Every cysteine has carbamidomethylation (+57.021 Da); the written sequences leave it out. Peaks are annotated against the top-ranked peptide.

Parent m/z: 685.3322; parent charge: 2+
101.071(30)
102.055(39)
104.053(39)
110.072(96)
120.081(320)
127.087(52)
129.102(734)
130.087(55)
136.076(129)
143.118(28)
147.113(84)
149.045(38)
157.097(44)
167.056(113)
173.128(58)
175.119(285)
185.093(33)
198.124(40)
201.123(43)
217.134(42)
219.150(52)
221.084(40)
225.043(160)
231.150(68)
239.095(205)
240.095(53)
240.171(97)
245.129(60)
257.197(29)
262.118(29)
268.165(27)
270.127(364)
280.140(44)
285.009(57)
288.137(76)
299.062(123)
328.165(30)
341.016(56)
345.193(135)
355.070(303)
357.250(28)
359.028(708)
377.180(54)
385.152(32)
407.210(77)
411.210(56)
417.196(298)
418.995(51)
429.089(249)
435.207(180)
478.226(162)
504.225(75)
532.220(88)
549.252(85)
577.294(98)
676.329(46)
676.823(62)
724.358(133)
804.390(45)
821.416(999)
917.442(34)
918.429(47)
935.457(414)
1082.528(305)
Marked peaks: 175.119 = y1 +R | 377.180 = y3 +SD | 478.226 = y4 +T | 577.294 = y5 +V | 724.358 = y6 +F | 821.416 = y7 +P | 411.210 = y7++ | 935.457 = y8 +N | 1082.528 = y9 +F | 288.137 = b2 +[Formyl]-MK | 435.207 = b3 +F | 549.252 = b4 +N | 804.390 = y7-NH3 | 917.442 = y8-H2O | 918.429 = y8-NH3 | 270.127 = b2-H2O | 417.196 = b3-H2O | 532.220 = b4-NH3 | 407.210 = a3 | 676.329 = precursor-H2O++ | 676.823 = precursor-NH3++ | 173.128 = int VT-CO | 201.123 = int VT | 217.134 = int PF-CO | 245.129 = int PF | 262.118 = int FN | 104.053 = Imm-M | 120.081 = Imm-F
Possible identities:
- [Formyl]-MKFNPFVTSDR (very likely, 85%)
PTMs: formylation on the N-terminus; Error: +0.2 ppm; Backbone bonds with an ion: 8 of 10; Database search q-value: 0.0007; From protein: Large ribosomal subunit protein uL24 (Rpl26, P61255); Protein's organism: Mus musculus; Neutral mass: 1368.650 Da; Residues whose order the peaks leave open: M1-K2, S9-D10

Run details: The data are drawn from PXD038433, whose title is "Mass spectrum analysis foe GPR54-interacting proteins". Species sampled: Mus musculus. Protease for the digest: trypsin. MS instrument: Q Exactive | fragmentation: HCD.